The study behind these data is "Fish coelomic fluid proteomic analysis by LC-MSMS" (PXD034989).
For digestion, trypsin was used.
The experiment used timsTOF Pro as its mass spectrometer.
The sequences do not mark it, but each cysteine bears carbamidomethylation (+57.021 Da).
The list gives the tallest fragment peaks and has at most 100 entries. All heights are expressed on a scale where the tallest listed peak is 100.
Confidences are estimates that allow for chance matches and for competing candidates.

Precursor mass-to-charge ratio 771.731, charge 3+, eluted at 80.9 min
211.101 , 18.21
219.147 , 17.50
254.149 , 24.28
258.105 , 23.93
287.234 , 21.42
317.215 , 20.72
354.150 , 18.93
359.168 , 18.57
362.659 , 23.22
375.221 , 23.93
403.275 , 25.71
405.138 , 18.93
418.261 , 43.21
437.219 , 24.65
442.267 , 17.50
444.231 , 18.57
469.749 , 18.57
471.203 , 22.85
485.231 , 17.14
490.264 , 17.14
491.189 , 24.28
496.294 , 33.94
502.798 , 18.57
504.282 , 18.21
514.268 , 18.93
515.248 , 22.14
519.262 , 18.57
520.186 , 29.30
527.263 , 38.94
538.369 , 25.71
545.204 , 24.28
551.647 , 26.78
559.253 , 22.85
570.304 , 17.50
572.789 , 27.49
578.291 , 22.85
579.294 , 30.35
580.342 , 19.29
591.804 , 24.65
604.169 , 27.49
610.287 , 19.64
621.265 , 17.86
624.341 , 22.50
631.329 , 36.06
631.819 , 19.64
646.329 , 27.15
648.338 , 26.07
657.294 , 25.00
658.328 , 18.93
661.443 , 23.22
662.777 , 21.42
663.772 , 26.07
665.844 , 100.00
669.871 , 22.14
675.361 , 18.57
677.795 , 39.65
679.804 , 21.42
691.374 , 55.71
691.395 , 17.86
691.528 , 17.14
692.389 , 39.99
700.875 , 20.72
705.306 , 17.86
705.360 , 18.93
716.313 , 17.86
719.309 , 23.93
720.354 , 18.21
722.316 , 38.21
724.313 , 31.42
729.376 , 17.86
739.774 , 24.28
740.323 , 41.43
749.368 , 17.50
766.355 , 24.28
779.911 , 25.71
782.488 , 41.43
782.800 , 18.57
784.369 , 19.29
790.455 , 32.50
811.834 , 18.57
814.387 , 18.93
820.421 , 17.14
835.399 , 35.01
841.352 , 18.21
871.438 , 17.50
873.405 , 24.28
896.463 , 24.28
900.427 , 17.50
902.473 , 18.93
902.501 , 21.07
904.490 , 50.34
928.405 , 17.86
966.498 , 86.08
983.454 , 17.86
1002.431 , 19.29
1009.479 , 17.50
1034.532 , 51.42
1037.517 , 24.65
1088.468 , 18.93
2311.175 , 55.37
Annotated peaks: 219.147 a2 | 317.215 y3 | 418.261 y4 | 444.231 y8-NH3^2 | 572.789 y10-NH3^2 | 578.291 y5 | 621.265 b6-H2O | 665.844 y12-NH3^2 | 691.374 y6 | 722.316 b7-H2O | 740.323 b7 | 790.455 y7 | 835.399 b8-H2O | 904.490 y8 | 966.498 b9
Hits: {"VFAM[Oxidation]SSTLISVQENVLCTAVK": "90%"}
PTMs: oxidation on M4 | Matched intensity: 24% | Cleavages seen: 8 of 20 | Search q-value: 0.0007 | Observed mass: 2312.171 Da | Order not fixed by the main ion series: V1-T7, S10-E13, A19-K21